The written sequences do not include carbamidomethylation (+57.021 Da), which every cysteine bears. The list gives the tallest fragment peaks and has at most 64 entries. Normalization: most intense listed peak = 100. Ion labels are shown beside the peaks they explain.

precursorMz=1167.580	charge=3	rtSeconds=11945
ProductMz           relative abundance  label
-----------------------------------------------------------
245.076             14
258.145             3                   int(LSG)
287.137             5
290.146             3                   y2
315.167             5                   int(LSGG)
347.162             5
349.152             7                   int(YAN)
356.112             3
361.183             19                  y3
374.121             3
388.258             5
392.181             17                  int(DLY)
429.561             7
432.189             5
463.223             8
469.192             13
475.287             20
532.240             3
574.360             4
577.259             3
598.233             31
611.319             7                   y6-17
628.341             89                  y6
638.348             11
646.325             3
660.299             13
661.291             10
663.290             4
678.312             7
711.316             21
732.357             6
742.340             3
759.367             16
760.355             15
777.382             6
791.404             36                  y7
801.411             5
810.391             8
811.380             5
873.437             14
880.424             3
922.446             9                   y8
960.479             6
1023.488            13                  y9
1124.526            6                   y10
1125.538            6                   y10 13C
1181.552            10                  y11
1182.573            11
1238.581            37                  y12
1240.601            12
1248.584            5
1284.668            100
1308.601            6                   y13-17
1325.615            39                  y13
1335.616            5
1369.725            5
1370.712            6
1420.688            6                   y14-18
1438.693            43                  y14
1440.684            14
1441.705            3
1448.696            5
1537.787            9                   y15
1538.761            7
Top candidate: IMKCDIDIRKDLYANNVLSGGTTMYPGIADR 90%
Calculated mass: 3499.7262 Da
Bonds covered: 12 of 30

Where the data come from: Sample from Homo sapiens. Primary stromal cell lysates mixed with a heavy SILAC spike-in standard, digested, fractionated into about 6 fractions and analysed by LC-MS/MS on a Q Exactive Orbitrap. The sample: material: eutopic endometrial stromal cells; method: SILAC spike-in standard, Q Exactive LC-MS/MS. The data were collected using HCD fragmentation.